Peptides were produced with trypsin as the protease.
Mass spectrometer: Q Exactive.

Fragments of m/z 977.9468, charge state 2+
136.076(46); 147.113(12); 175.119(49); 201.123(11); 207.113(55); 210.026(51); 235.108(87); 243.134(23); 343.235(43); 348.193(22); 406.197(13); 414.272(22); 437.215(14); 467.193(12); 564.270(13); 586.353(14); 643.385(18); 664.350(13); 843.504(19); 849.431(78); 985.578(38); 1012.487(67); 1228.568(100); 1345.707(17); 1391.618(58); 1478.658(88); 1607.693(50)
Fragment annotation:
imm Y: 136.076
y1: 175.119
a2: 207.113
b2: 235.108
int LE: 243.134
b3: 348.193
int YLE: 406.197
y3: 437.215
b5: 564.270
y5: 664.350
y7: 849.431
y8: 1012.487
y10: 1228.568
y11: 1391.618
y12: 1478.658
y13: 1607.693
Matches:
1. AYLESYSEYGQNLFDR - 0.99
Monoisotopic mass: 1953.8745 Da; Error: +2.3 ppm; Bonds covered: 10 of 15; Measured neutral mass: 1953.879 Da; Stretches of unproven order: A1-Y2, S7-E8, G10-Q11, N12-L13, F14-D15